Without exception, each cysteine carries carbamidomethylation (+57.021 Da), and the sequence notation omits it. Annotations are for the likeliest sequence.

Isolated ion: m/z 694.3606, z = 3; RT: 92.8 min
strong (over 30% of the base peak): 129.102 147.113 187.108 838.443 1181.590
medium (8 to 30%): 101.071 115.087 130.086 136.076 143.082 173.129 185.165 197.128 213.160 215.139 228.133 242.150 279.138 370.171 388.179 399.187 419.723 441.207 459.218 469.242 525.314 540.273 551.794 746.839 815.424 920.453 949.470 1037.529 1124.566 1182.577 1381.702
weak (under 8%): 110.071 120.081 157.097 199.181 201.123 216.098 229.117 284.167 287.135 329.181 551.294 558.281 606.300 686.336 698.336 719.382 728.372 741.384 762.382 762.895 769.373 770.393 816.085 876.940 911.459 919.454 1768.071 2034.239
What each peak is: 147.113 = y1 | 284.167 = y2 | 525.314 = y5 | 741.384 = y7 | 838.443 = y8 | 419.723 = y8++ | 1037.529 = y10 | 1124.566 = y11 | 1181.590 = y12 | 1381.702 = y14 | 762.382 = y16++ | 876.940 = y19++ | 920.453 = y20++ | 143.082 = b2 | 242.150 = b3 | 329.181 = b4 | 558.281 = b7 | 129.102 = y1-H2O | 130.086 = y1-NH3 | 949.470 = y9-NH3 | 911.459 = y20-H2O++ | 469.242 = b6-H2O | 540.273 = b7-H2O | 769.373 = b10-H2O | 115.087 = a2 | 173.129 = internal SL-CO | 187.108 = internal VS | 201.123 = internal SL | 216.098 = internal GSA | 229.117 = internal DL | 287.135 = internal SAQ | 101.071 = imm Q | 110.071 = imm H
First choice: AAVSGTAAASLGSAQPTDLGAHK (99%)
PTMs: none; From protein: Interferon regulatory factor 2-binding protein 2 (IRF2BP2, Q7Z5L9); Taxon: Homo sapiens; Measured neutral mass: 2080.060 Da; Order not fixed by the main ion series: G5-A7, S10-L11, A14-Q15, T17-D18, L19-A21

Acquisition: Species of origin: Homo sapiens. The data were collected using HCD fragmentation.